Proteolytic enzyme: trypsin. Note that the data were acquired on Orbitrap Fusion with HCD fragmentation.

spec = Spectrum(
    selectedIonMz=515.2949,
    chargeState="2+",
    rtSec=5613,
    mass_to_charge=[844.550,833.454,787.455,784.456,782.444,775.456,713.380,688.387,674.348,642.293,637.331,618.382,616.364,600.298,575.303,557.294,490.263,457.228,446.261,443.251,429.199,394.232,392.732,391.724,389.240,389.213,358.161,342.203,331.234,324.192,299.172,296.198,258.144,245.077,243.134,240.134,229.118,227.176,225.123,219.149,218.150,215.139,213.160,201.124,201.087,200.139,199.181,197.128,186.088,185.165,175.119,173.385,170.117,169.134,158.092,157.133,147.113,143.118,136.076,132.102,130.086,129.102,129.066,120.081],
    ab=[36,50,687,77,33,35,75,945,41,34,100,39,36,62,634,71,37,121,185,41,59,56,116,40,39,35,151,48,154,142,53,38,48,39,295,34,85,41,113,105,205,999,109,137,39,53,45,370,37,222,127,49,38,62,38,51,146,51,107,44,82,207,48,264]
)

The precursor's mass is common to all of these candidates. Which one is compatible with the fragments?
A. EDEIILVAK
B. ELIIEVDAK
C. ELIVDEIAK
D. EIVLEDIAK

D, that is, EIVLEDIAK.

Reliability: 99%
Assignments: y1-H2O = 129.102, y1-NH3 = 130.086, y1 = 147.113, internal IV-CO = 185.165, y2-H2O = 200.139, y2-NH3 = 201.124, internal IV = 213.160, a2 = 215.139, y2 = 218.150, b2-H2O = 225.123, internal DI = 229.118, b2 = 243.134, internal ED = 245.077, b3-H2O = 324.192, y3 = 331.234, b3 = 342.203, internal LED = 358.161, y7(2+) = 394.232, internal EDIA = 429.199, y4 = 446.261, internal VLED = 457.228, y5-H2O = 557.294, y5 = 575.303, y6 = 688.387, y7 = 787.455